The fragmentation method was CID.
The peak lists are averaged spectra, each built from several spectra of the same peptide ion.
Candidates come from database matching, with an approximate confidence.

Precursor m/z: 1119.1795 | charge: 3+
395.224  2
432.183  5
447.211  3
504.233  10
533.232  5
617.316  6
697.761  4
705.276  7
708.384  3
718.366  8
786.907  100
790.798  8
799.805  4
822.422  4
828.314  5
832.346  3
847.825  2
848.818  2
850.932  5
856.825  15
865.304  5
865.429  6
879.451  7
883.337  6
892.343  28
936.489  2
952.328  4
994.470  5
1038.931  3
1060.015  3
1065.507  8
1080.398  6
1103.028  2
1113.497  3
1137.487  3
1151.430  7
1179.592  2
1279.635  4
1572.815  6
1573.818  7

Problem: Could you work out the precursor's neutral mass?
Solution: It comes to 3354.517 Da, via (m/z − 1.00728) × 3.

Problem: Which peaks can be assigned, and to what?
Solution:
y5	447.21
y6 +G	504.23
y7 +L	617.32
y8 +T	718.37
y9 +F	865.43
y10 +E	994.47
y11 +A	1065.51
y13 +TL	1279.64
y16 +PPV	1572.82
y16 2+	786.91
y17 2+ +A	822.42
y18 2+ +G	850.93
y19 2+ +G	879.45
y23 2+	1103.03
b4	432.18
b5 +T	533.23
b7 +GD	705.28
b8 +C[Carbamidomethyl]	865.30
b9 +S	952.33
b11 +GA	1080.40
b12 +A	1151.43
prec-NH3 3+	1113.50
internal PPVT	395.22
y16 isotope	1573.82

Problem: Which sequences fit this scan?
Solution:
1) LSC[Carbamidomethyl]ATGDC[Carbamidomethyl]SGAASC[Carbamidomethyl]SLGGAPPVTLAEFTLGGADGK 99%